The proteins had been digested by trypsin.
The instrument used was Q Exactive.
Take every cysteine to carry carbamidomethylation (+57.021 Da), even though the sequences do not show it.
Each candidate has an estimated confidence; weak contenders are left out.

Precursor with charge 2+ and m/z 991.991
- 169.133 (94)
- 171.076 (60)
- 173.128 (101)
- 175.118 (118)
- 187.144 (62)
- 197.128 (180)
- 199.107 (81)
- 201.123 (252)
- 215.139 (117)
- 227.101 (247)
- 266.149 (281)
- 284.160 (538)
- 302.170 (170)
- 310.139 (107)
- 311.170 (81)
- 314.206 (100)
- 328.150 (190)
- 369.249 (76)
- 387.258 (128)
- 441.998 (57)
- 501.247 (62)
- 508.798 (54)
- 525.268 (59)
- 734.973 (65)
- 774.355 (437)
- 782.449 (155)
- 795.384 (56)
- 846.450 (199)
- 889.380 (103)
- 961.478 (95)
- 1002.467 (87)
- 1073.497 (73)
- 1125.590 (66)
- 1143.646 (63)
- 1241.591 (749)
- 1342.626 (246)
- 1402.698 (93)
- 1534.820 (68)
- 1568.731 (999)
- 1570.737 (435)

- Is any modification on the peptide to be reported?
  Modifications to report: none.

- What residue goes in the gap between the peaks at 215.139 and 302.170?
  Observed difference: 87.031. Matching residue: serine (S). Residue mass: 87.032.

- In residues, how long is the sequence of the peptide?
  It has 17 residues.

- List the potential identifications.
  LTSLPETPAAIDWSYYR (90%)

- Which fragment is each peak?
  m/z 173.128: int(SL-CO)
m/z 175.118: y_1
m/z 187.144: a_2
m/z 197.128: b_2-H2O
m/z 199.107: int(TP)
m/z 201.123: int(SL)
m/z 215.139: b_2
m/z 227.101: int(PE)
m/z 284.160: b_3-H2O
m/z 302.170: b_3
m/z 310.139: int(PET-H2O)
m/z 328.150: int(PET)
m/z 501.247: y_3
m/z 774.355: y_5
m/z 889.380: y_6
m/z 1002.467: y_7
m/z 1073.497: y_8
m/z 1241.591: y_10
m/z 1342.626: y_11
m/z 1568.731: y_13